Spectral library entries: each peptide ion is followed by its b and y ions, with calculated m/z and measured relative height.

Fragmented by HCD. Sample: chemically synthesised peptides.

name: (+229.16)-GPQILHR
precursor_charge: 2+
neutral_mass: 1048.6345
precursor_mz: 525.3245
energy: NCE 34
mzs: [175.119, 287.192, 312.178, 382.232, 425.262, 438.269, 512.303, 538.346, 625.387, 666.405, 738.471, 763.457, 875.530]
intensities: [100, 18, 7, 2, 6, 13, 18, 3, 44, 3, 61, 18, 38]
label: ["y1", "b1", "y2", "y6(2+)", "y3", "b6(2+)", "b3", "y4", "b4", "y5", "b5", "y6", "b6"]

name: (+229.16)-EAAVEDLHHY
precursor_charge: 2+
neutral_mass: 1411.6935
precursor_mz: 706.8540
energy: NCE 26
mzs: [319.140, 359.213, 430.250, 456.199, 501.287, 547.788, 569.283, 600.355, 616.317, 729.398, 813.353, 844.425, 912.421, 957.509, 983.458, 1054.495, 1094.568]
intensities: [97, 6, 2, 16, 6, 73, 28, 9, 96, 12, 2, 100, 2, 99, 2, 5, 99]
label: ["y2", "b1", "b2", "y3", "b3", "b8(2+)", "y4", "b4", "b9(2+)", "b5", "y6", "b6", "y7", "b7", "y8", "y9", "b8"]

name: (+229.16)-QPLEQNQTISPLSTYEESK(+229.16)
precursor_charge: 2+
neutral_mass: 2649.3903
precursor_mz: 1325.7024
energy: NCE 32
mzs: [358.229, 376.276, 455.282, 463.308, 568.366, 592.350, 697.408, 721.393, 825.467, 884.456, 939.510, 985.504, 1067.568, 1072.536, 1147.092, 1168.616, 1185.620, 1281.700, 1282.673, 1368.732, 1369.705, 1482.789, 1583.837, 1711.895]
intensities: [100, 20, 5, 33, 16, 22, 29, 13, 18, 15, 11, 13, 13, 16, 13, 13, 4, 20, 45, 15, 42, 7, 4, 4]
label: ["b1", "y1", "b2", "y2", "b3", "y3", "b4", "y4", "b5", "y5", "b6", "y6", "b7", "y7", "y18(2+)", "b8", "y8", "b9", "y9", "b10", "y10", "y11", "y12", "y13"]

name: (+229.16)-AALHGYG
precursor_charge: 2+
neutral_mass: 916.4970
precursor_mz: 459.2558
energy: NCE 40
mzs: [239.103, 301.207, 311.697, 340.208, 372.244, 421.740, 433.183, 485.328, 622.387, 679.409]
intensities: [4, 6, 50, 35, 39, 1, 4, 100, 4, 3]
label: ["y2", "b1", "b4(2+)", "b5(2+)", "b2", "b6(2+)", "y4", "b3", "b4", "b5"]

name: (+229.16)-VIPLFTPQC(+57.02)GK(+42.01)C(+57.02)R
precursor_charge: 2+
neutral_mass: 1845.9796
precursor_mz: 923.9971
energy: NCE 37
mzs: [175.119, 329.239, 442.323, 539.375, 562.277, 652.460, 722.307, 799.528, 947.419, 1048.466, 1195.535, 1308.619, 1405.672, 1518.756]
intensities: [7, 100, 43, 2, 4, 5, 3, 3, 15, 6, 6, 3, 25, 5]
label: ["y1", "b1", "b2", "b3", "y4", "b4", "y5", "b5", "y7", "y8", "y9", "y10", "y11", "y12"]

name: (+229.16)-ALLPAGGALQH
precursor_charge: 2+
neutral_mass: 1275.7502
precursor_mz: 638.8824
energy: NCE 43
mzs: [156.077, 284.135, 301.207, 397.219, 414.291, 527.375, 624.428, 695.465, 750.389, 752.487, 809.508, 880.545, 993.629]
intensities: [50, 2, 37, 1, 78, 100, 3, 7, 1, 7, 27, 17, 2]
label: ["y1", "y2", "b1", "y3", "b2", "b3", "b4", "b5", "y8", "b6", "b7", "b8", "b9"]

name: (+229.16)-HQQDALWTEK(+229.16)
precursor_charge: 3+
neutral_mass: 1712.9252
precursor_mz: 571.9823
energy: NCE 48
mzs: [184.118, 248.147, 312.177, 367.229, 369.690, 376.276, 405.209, 495.288, 505.318, 606.366, 623.346, 738.373, 792.445, 809.410, 922.494]
intensities: [9, 38, 23, 98, 100, 60, 5, 47, 40, 53, 11, 73, 14, 21, 5]
label: ["b1(2+)", "b2(2+)", "b3(2+)", "b1", "b4(2+)", "y1", "b5(2+)", "b2", "y2", "y3", "b3", "b4", "y4", "b5", "b6"]

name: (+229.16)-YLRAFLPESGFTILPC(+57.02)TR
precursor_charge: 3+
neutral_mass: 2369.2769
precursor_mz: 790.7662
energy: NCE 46
mzs: [175.119, 276.167, 331.713, 367.232, 393.234, 436.197, 440.766, 497.308, 506.318, 533.250, 545.834, 610.355, 646.334, 653.871, 662.419, 682.382, 733.456, 755.916, 759.418, 806.440, 860.466, 880.524, 993.608, 1064.556, 1151.588, 1363.757, 1377.683]
intensities: [73, 30, 57, 14, 65, 15, 28, 15, 48, 100, 10, 43, 36, 23, 14, 58, 10, 18, 23, 9, 22, 14, 9, 11, 14, 6, 8]
label: ["y1", "y2", "b3(2+)", "b4(2+)", "b1", "y3", "b5(2+)", "b6(2+)", "b2", "y4", "b7(2+)", "b8(2+)", "y5", "b9(2+)", "b3", "b10(2+)", "b4", "b11(2+)", "y6", "b12(2+)", "y7", "b5", "b6", "y9", "y10", "b10", "y12"]